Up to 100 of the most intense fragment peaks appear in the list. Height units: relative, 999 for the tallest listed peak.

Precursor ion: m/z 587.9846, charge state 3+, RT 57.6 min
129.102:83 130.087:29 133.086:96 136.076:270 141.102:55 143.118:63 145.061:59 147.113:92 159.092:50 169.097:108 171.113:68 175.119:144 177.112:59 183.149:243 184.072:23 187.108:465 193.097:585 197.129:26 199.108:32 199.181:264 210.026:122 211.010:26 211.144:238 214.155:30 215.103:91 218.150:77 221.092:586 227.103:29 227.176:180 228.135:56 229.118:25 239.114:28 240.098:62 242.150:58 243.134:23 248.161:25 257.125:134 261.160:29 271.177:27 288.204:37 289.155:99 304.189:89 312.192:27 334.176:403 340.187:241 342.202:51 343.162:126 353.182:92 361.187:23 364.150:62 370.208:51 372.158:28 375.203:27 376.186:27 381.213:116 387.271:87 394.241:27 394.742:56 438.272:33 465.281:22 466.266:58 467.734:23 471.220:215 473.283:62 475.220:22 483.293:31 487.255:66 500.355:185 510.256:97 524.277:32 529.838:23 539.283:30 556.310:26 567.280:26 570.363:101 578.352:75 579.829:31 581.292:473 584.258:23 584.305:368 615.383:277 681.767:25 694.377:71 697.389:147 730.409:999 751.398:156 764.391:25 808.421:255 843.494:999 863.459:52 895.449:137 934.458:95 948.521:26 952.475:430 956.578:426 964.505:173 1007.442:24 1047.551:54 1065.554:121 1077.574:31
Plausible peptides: {"DVQQLILGSGGIAEYAK": "very high, 99%"}
Mods: none
Monoisotopic mass: 1760.9309 Da
Error: +0.6 ppm
Explained intensity: 34%
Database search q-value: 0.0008
Protein: Uncharacterized oxidoreductase slr0229 (slr0229, Q55702)
Fragment matches: 581.29 -> y5, 187.11 -> a2, 952.48 -> y10, 584.31 -> b5, 136.08 -> immonium Y, 808.42 -> y8, 471.22 -> b4, 751.40 -> y7, 697.39 -> b6, 895.45 -> y9, 343.16 -> b3, 1065.55 -> y11, 381.21 -> y3, 510.26 -> y4, 934.46 -> y10-H2O, 147.11 -> y1, 215.10 -> b2, 129.10 -> y1-H2O, 218.15 -> y2, 694.38 -> y6, 364.15 -> AEY internal, 242.15 -> GIA internal, 228.14 -> GGI internal, 1047.55 -> y11-H2O, 370.21 -> QQL internal, 524.28 -> y11-H2O(2+), 483.29 -> QQLI internal, 130.09 -> y1-NH3, 556.31 -> a5, 567.28 -> b5-NH3, 467.73 -> y10-H2O(2+)

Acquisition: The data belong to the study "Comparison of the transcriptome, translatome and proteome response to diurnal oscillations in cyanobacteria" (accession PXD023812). Sample: Synechocystis sp. PCC 6803 substr. GT-I. Experimental condition: strain: PCC 6803 substrain GT-I; material: cells; medium: BG-11; setting: turbidostat photobioreactor, artificial day-night light regime, 7% CO2. For digestion, trypsin was used. The peptide ions were fragmented by HCD; the mass spectrometer was Q Exactive HF.